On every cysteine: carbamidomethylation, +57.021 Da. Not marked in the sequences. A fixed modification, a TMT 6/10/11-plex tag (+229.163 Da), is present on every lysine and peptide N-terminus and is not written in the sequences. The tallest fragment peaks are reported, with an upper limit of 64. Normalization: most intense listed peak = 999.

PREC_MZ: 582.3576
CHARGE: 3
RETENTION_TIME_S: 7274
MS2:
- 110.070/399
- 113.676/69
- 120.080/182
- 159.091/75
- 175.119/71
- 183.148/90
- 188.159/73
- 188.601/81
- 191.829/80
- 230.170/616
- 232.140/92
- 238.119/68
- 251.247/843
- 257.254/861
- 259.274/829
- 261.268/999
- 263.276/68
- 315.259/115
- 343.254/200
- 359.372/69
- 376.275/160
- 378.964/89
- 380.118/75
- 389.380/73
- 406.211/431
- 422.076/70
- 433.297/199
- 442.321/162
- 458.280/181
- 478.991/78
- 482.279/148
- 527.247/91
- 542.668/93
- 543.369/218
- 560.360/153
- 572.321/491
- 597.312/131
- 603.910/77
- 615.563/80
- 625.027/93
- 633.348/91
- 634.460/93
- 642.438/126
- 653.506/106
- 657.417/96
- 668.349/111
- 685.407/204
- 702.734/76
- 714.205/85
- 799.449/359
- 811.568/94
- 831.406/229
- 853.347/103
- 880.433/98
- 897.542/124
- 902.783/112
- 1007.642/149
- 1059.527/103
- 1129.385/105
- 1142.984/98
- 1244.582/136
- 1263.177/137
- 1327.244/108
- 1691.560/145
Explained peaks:
  376.28 y1 +K
  433.30 y2 +G
  343.25 b1 +I
  442.32 b2 +V
  543.37 b3 +T
  642.44 b4 +V
  315.26 a1
  230.17 whole tag
Matches:
1. IVTVTGTPSNIGK (0.90)
Modifications: only the fixed ones
Intensity explained: 15%
Bonds covered: 6 of 12
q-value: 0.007
Protein: RNA-binding protein Nova (MGAL_10B056144, A0A8B6DHI6)
Position in protein: 570-582
Precursor neutral mass: 1744.051 Da

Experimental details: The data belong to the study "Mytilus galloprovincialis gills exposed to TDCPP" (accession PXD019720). Source species: Mytilus galloprovincialis. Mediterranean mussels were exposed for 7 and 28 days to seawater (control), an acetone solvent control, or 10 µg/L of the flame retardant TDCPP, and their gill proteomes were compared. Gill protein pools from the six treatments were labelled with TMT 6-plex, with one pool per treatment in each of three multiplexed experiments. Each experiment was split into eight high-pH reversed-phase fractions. Conditions of this sample: run type: fraction series; material: gills; mixed conditions: control, solvent control (acetone) and TDCPP 10 µg/L at 7 and 28 days; extract: high pH reversed-phase peptide fraction; fraction: fraction 7. Digestion protease: trypsin. Instrument | LTQ Orbitrap Elite.